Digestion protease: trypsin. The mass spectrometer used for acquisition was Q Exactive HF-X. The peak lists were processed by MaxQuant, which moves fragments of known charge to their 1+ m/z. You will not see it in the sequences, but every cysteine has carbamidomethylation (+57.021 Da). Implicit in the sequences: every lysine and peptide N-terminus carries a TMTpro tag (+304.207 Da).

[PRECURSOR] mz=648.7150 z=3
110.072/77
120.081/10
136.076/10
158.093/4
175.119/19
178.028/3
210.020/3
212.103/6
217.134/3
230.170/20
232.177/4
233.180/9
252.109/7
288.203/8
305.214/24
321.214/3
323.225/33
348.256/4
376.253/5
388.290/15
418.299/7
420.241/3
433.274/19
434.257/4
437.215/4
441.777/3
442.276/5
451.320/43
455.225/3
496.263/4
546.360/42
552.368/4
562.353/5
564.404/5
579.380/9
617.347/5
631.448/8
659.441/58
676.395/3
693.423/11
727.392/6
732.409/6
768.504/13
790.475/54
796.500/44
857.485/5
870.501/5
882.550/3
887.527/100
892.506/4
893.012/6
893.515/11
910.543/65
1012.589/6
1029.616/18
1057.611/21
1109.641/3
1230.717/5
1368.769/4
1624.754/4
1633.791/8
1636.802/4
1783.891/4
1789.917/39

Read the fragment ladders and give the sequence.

Precursor (3+) at m/z 648.7150: neutral mass 1943.123 Da.

The y ladder begins at 19.018 (water plus a proton) and is read from the C-terminus:
y1 451.320: +432.302 = K(+304.21)
y2 579.380: +128.060 = Q
y3 693.423: +114.043 = N
y4 790.475: +97.052 = P
y5 887.527: +97.052 = P
Whole peptide (MH+) minus the last y ion: 1056.60 = an unread stretch

b series | from N-terminus | start H+ (1.007):
b1 433.274: +432.267 = Q with the terminal +304.21
b2 546.360: +113.086 = L/I
b3 659.441: +113.081 = L/I
b4 796.500: +137.059 = H
b5 910.543: +114.043 = N
b6 1057.611: +147.068 = F

The peptide matched here is QLLHNFPPNQK; its mass is calculated as 1943.124 Da. Note that the steps do not separate L from I.

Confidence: 0.99
Assigned peaks: 887.53 = y5 | 110.07 = immonium H | 910.54 = b5 | 659.44 = b3 | 790.48 = y4 | 796.50 = b4 | 451.32 = y1 | 546.36 = b2 | 305.21 = cleaved tag | 1057.61 = b6 | 433.27 = b1 | 1029.62 = a6 | 768.50 = a4 | 893.52 = b5-NH3 | 693.42 = y3 | 120.08 = immonium F | 579.38 = y2 | 631.45 = a3 | 252.11 = int. HN | 212.10 = int. PN | 870.50 = y5-NH3 | 562.35 = y2-NH3 | 437.22 = int. PPNQ | 676.40 = y3-NH3 | 882.55 = a5